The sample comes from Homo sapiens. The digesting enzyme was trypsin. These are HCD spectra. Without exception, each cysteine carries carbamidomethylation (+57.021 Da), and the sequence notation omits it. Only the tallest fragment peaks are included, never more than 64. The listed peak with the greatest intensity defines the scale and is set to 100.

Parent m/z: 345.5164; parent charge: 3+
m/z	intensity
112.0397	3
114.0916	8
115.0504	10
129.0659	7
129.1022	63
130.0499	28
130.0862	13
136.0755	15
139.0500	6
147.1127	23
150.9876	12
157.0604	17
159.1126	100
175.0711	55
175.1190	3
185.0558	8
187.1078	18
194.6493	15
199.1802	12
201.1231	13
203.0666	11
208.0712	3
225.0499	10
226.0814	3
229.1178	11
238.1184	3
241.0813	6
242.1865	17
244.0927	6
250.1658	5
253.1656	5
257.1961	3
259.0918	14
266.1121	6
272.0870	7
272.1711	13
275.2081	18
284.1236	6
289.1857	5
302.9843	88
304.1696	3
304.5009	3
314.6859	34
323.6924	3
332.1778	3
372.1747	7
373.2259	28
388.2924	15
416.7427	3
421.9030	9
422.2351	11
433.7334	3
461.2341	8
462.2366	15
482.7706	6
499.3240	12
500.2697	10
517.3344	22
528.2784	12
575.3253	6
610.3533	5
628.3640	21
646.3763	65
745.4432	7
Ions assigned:
147.1127	y1
275.2081	y2
388.2924	y3
194.6493	y3++
517.3344	y4
646.3763	y5
323.6924	y5++
745.4432	y6
373.2259	y6++
416.7427	y7++
203.0666	b2
129.1022	y1-H2O
130.0862	y1-NH3
257.1961	y2-H2O
499.3240	y4-H2O
250.1658	y4-H2O++
628.3640	y5-H2O
314.6859	y5-H2O++
185.0558	b2-H2O
272.0870	b3-H2O
175.0711	a2
372.1747	int. EEL
500.2697	int. EELK
Proposed peptide: DSSVEELKK
How sure: very strong, 99%
Alternatives: none
Monoisotopic mass: 1033.5292 Da
Precursor error: -1.7 ppm
Protein match: RNA polymerase II-associated protein 3 (RPAP3, Q9H6T3)
Protein's organism: Homo sapiens
Precursor neutral mass: 1033.527 Da
Stretches of unproven order: D1-S2